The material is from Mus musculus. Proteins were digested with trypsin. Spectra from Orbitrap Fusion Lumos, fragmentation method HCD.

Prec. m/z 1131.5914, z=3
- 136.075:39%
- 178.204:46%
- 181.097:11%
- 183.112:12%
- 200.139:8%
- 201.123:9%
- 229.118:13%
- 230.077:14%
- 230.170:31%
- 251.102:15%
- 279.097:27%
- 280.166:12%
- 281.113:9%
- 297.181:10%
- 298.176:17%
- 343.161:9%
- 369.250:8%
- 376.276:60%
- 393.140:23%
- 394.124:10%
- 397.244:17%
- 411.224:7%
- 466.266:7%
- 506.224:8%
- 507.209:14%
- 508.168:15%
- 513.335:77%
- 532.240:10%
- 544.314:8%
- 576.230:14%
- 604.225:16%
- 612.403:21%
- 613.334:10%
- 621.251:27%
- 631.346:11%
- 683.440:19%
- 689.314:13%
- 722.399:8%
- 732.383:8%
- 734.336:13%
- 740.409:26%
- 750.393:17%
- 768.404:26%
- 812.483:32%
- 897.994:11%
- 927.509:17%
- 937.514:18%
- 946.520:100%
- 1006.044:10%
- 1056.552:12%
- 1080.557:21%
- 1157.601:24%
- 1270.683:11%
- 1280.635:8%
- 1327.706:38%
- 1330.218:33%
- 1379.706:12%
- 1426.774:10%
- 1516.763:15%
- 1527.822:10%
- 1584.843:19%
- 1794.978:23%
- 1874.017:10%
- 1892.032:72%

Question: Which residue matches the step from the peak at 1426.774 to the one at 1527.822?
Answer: Difference 101.048, in line with threonine (T) (residue mass 101.048).

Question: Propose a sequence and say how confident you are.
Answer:
1. LDYDNIPTVVFSHPPIGTVGLTEDEAVHK(+229.16), confident, 99%

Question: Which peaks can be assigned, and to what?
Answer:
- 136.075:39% [imm Y]
- 178.204:46% [?]
- 181.097:11% [?]
- 183.112:12% [?]
- 200.139:8% [?]
- 201.123:9% [a2]
- 229.118:13% [b2]
- 230.077:14% [DN internal]
- 230.170:31% [cleaved tag]
- 251.102:15% [DY-CO internal]
- 279.097:27% [DY internal]
- 280.166:12% [PTV-H2O internal]
- 281.113:9% [?]
- 297.181:10% [?]
- 298.176:17% [PTV internal]
- 343.161:9% [DNI internal]
- 369.250:8% [?]
- 376.276:60% [y1]
- 393.140:23% [YDN internal]
- 394.124:10% [DYD internal]
- 397.244:17% [PTVV internal]
- 411.224:7% [?]
- 466.266:7% [PPIGT internal]
- 506.224:8% [YDNI internal]
- 507.209:14% [b4]
- 508.168:15% [DYDN internal]
- 513.335:77% [y2]
- 532.240:10% [?]
- 544.314:8% [PTVVF internal]
- 576.230:14% [?]
- 604.225:16% [b5-NH3]
- 612.403:21% [y3]
- 613.334:10% [?]
- 621.251:27% [b5]
- 631.346:11% [PTVVFS internal]
- 683.440:19% [y4]
- 689.314:13% [?]
- 722.399:8% [?]
- 732.383:8% [?]
- 734.336:13% [b6]
- 740.409:26% [?]
- 750.393:17% [?]
- 768.404:26% [?]
- 812.483:32% [y5]
- 897.994:11% [y15²⁺]
- 927.509:17% [y6]
- 937.514:18% [y16-H2O²⁺]
- 946.520:100% [y16²⁺]
- 1006.044:10% [y17-H2O²⁺]
- 1056.552:12% [y7]
- 1080.557:21% [?]
- 1157.601:24% [y8]
- 1270.683:11% [y9]
- 1280.635:8% [?]
- 1327.706:38% [y10]
- 1330.218:33% [y23²⁺]
- 1379.706:12% [?]
- 1426.774:10% [y11]
- 1516.763:15% [?]
- 1527.822:10% [y12]
- 1584.843:19% [y13]
- 1794.978:23% [y15]
- 1874.017:10% [y16-H2O]
- 1892.032:72% [y16]

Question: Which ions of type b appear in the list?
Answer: b2, b4, b5 and b6.

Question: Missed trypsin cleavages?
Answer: Missed sites: 0.

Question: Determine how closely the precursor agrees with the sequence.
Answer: Referenced to the computed m/z of 1131.5907, the error is +0.6 ppm.